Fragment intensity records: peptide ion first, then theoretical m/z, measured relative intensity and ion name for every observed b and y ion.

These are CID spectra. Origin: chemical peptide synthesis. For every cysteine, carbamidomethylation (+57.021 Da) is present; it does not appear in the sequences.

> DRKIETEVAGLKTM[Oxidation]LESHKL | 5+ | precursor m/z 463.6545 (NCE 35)
    132.102:1 (y1)
    133.090:1 (y3³⁺)
    134.082:1 (b3³⁺)
    162.101:1 (y4³⁺)
    171.776:1 (b4³⁺)
    199.132:3 (y3²⁺)
    205.115:2 (y5³⁺)
    242.648:12 (y4²⁺)
    242.810:12 (y6³⁺)
    248.473:2 (b6³⁺)
    257.161:1 (b4²⁺)
    260.197:7 (y2)
    272.135:3 (b2)
    291.487:1 (b7³⁺)
    321.682:3 (b5²⁺)
    324.510:2 (b8³⁺)
    325.504:3 (y8³⁺)
    348.189:3 (b9³⁺)
    363.711:8 (y6²⁺)
    367.196:5 (b10³⁺)
    368.202:3 (y9³⁺)
    372.206:8 (b6²⁺)
    397.256:10 (y3)
    400.230:8 (b3)
    404.891:8 (b11³⁺)
    405.897:8 (y10³⁺)
    436.727:28 (b7²⁺)
    437.229:18 (y7²⁺)
    447.589:49 (b12³⁺)
    448.583:22 (y12³⁺)
    481.272:9 (b13³⁺)
    481.606:9 (y13³⁺)
    484.288:33 (y4)
    486.261:26 (b8²⁺)
    487.752:10 (y8²⁺)
    513.314:6 (b4)
    521.780:9 (b9²⁺)
    524.620:9 (y14³⁺)
    550.291:7 (b10²⁺)
    551.800:100 (y9²⁺)
    558.303:19 (y15³⁺)
    567.978:10 (b15³⁺)
    601.317:8 (y16³⁺)
    606.833:9 (b11²⁺)
    608.342:7 (y10²⁺)
    613.330:10 (y5)
    636.853:36 (y11²⁺)
    639.012:7 (y17³⁺)
    640.003:2 (b17³⁺)
    642.357:7 (b5)
    670.880:5 (b12²⁺)
    672.371:12 (y12²⁺)
    681.710:2 (y18³⁺)
    685.690:2 (b18³⁺)
    721.404:4 (b13²⁺)
    721.905:4 (y13²⁺)
    726.414:3 (y6)
    728.388:2 (b19³⁺)
    733.744:1 (y19³⁺)
    743.405:3 (b6)
    794.922:4 (b14²⁺)
    851.464:1 (b15²⁺)
    872.447:1 (b7)
    873.450:1 (y7)
    901.472:1 (y16²⁺)
    959.501:1 (b17²⁺)
    971.516:1 (b8)
    974.498:1 (y8)
    1028.031:1 (b18²⁺)
    1042.553:1 (b9)
    1099.574:1 (b10)
    1102.593:1 (y9)
    1212.658:1 (b11)

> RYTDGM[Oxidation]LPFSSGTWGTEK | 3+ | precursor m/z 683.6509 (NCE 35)
    211.113:1 (b3²⁺)
    276.155:3 (y2)
    297.138:1 (b5²⁺)
    320.172:1 (b2)
    361.179:5 (y6²⁺)
    370.655:11 (b6²⁺)
    377.203:10 (y3)
    421.219:2 (b3)
    427.197:30 (b7²⁺)
    433.206:4 (y8²⁺)
    434.225:16 (y4)
    475.724:15 (b8²⁺)
    476.722:8 (y9²⁺)
    536.246:9 (b4)
    549.258:43 (b9²⁺)
    592.774:40 (b10²⁺)
    598.783:100 (y11²⁺)
    620.304:37 (y5)
    636.290:20 (b11²⁺)
    655.325:31 (y12²⁺)
    664.801:12 (b12²⁺)
    715.324:17 (b13²⁺)
    721.352:11 (y6)
    728.842:2 (y13²⁺)
    740.303:34 (b6)
    757.353:2 (y14²⁺)
    778.373:32 (y7)
    808.364:15 (b14²⁺)
    836.875:19 (b15²⁺)
    853.387:80 (b7)
    865.391:19 (y16²⁺)
    865.405:19 (y8)
    887.399:8 (b16²⁺)
    946.922:2 (y17²⁺)
    950.440:1 (b8)
    952.437:25 (y9)
    1097.508:8 (b9)
    1099.505:7 (y10)
    1184.541:3 (b10)
    1196.558:21 (y11)
    1271.573:1 (b11)
    1309.642:1 (y12)
    1328.594:1 (b12)

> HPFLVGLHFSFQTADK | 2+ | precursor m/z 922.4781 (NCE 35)
    262.140:2 (y2)
    333.177:5 (y3)
    434.225:2 (y4)
    451.256:2 (b8²⁺)
    472.230:1 (y8²⁺)
    495.271:2 (b4)
    562.283:9 (y5)
    568.306:1 (b10²⁺)
    594.340:15 (b5)
    597.301:5 (y10²⁺)
    625.812:6 (y11²⁺)
    651.361:4 (b6)
    675.346:9 (y12²⁺)
    705.870:19 (b12²⁺)
    709.352:1 (y6)
    764.445:13 (b7)
    791.912:16 (b14²⁺)
    796.384:24 (y7)
    805.422:100 (y14²⁺)
    849.425:62 (b15²⁺)
    901.504:20 (b8)
    943.452:21 (y8)
    1048.573:11 (b9)
    1080.511:19 (y9)
    1135.605:7 (b10)
    1193.595:6 (y10)
    1250.616:31 (y11)
    1282.673:3 (b11)
    1349.685:10 (y12)
    1410.732:4 (b12)
    1462.769:19 (y13)
    1511.779:6 (b13)
    1582.817:5 (b14)
    1609.837:63 (y14)

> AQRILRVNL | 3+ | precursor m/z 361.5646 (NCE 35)
    132.102:9 (y1)
    178.606:1 (b3²⁺)
    200.103:3 (b2)
    235.148:3 (b4²⁺)
    246.145:2 (y2)
    251.161:1 (y4²⁺)
    291.690:1 (b5²⁺)
    307.703:1 (y5²⁺)
    345.213:2 (y3)
    356.204:1 (b3)
    364.245:1 (y6²⁺)
    369.740:10 (b6²⁺)
    476.296:100 (b8²⁺)
    501.314:10 (y4)
    506.325:25 (y8²⁺)
    582.372:1 (b5)
    614.398:6 (y5)
    727.482:1 (y6)

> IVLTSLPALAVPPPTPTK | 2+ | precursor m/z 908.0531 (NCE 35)
    326.244:4 (b3)
    345.213:2 (y3)
    427.292:6 (b4)
    446.261:1 (y4)
    454.266:2 (y9²⁺)
    514.324:5 (b5)
    543.314:3 (y5)
    546.327:3 (y11²⁺)
    627.408:16 (b6)
    640.366:5 (y6)
    651.395:3 (y13²⁺)
    694.911:1 (y14²⁺)
    724.460:2 (b7)
    737.419:72 (y7)
    745.435:4 (y15²⁺)
    795.497:7 (b8)
    801.977:9 (y16²⁺)
    836.488:21 (y8)
    851.511:7 (y17²⁺)
    979.619:7 (b10)
    1020.609:3 (y10)
    1078.687:17 (b11)
    1091.646:2 (y11)
    1175.740:3 (b12)
    1188.699:100 (y12)
    1272.793:6 (b13)
    1301.783:8 (y13)
    1369.845:1 (b14)
    1388.815:18 (y14)
    1470.893:2 (b15)
    1489.862:4 (y15)
    1567.946:1 (b16)
    1602.947:1 (y16)
    1668.994:2 (b17)

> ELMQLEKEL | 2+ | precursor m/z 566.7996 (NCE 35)
    243.134:34 (b2)
    261.145:12 (y2)
    316.187:1 (y5²⁺)
    374.174:5 (b3)
    380.216:7 (y6²⁺)
    389.239:60 (y3)
    436.731:9 (b7²⁺)
    445.736:17 (y7²⁺)
    501.252:100 (b8²⁺)
    502.233:42 (b4)
    502.278:42 (y8²⁺)
    518.282:44 (y4)
    615.317:14 (b5)
    631.366:40 (y5)
    744.360:28 (b6)
    759.425:26 (y6)
    872.455:27 (b7)
    890.465:26 (y7)
    1001.497:76 (b8)
    1003.549:3 (y8)

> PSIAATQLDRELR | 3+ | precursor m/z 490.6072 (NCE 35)
    175.119:1 (y1)
    185.092:9 (b2)
    209.126:1 (y3²⁺)
    287.177:3 (y4²⁺)
    288.203:18 (y2)
    298.176:4 (b3)
    344.690:1 (y5²⁺)
    369.213:4 (b4)
    401.233:1 (y6²⁺)
    417.246:1 (y3)
    440.250:1 (b5)
    465.262:1 (y7²⁺)
    515.786:10 (y8²⁺)
    527.288:2 (b10²⁺)
    541.298:1 (b6)
    551.304:30 (y9²⁺)
    573.347:3 (y4)
    586.823:52 (y10²⁺)
    591.809:13 (b11²⁺)
    643.365:100 (y11²⁺)
    648.351:1 (b12²⁺)
    669.357:1 (b7)
    686.881:99 (y12²⁺)
    782.441:1 (b8)
    801.458:1 (y6)
    897.468:1 (b9)
    1053.569:1 (b10)